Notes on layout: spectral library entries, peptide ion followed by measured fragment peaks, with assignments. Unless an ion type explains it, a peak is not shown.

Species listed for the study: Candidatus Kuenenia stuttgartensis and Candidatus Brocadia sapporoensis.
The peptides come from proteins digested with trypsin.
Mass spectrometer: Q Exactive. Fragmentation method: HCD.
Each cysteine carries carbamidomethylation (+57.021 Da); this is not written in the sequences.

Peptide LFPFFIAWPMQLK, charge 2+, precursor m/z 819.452
120.081 : 57 (imm F)
129.102 : 11 (y1-H2O)
147.112 : 9 (y1)
159.091 : 5 (imm W)
201.105 : 6 (int. PM-CO)
217.133 : 93 (int. FP-CO)
229.100 : 8 (int. PM)
233.164 : 39 (a2)
245.128 : 95 (int. FP)
258.123 : 6 (int. AW)
260.196 : 7 (y2)
261.159 : 17 (b2)
267.148 : 5 (int. FF-CO)
295.143 : 8 (int. FF)
332.196 : 6 (int. FIA)
357.158 : 45 (int. PMQ)
370.244 : 10 (y3-H2O)
371.228 : 11 (y3-NH3)
388.254 : 10 (y3)
392.196 : 60 (int. FPF)
470.242 : 18 (int. PMQL)
477.285 : 11 (a4)
505.280 : 11 (b4)
519.295 : 7 (y4)
576.317 : 13 (int. PFFIA)
599.320 : 5 (y5-NH3)
616.347 : 100 (y5)
762.396 : 6 (int. PFFIAW)
802.426 : 31 (y6)
873.463 : 25 (y7)
986.546 : 15 (y8)
1133.615 : 14 (y9)
1280.682 : 5 (y10)
Reliability: almost certain